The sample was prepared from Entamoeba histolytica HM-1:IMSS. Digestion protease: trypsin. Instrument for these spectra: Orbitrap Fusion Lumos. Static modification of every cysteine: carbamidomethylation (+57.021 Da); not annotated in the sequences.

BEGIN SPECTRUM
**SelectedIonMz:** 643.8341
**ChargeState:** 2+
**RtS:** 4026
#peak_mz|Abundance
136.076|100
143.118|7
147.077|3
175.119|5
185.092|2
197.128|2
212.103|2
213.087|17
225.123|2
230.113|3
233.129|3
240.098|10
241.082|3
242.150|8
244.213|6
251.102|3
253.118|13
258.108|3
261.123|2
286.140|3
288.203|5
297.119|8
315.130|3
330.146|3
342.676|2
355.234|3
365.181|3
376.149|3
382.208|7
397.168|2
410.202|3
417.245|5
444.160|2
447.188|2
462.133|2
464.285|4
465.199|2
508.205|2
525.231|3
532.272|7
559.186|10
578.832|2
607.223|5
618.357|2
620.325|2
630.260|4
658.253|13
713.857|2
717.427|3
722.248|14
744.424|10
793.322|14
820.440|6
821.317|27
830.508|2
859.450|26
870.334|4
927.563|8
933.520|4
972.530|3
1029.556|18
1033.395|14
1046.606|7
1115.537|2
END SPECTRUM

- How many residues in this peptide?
  Residue count: 11.

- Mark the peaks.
  y1+	175.119
a2+	230.113
b2-H2O+	240.098
b2-NH3+	241.082
b2+	258.108
int. GID	286.140
y2+	288.203
b3-H2O+	297.119
b3+	315.130
b4-H2O+	410.202
y3+	417.245
b5-H2O+	525.231
y4+	532.272
y6+	744.424
y7+	859.450
y8+	972.530
y9+	1029.556

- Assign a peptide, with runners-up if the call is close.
  EQGIDVIDELR
Confidence: 0.99
Likely also present: IQLISITTVGDK (2+, m/z 644.38): b2+ 242.150, b3+ 355.234, y6+ 620.325, y8+ 820.440, y9+ 933.520, y10+ 1046.606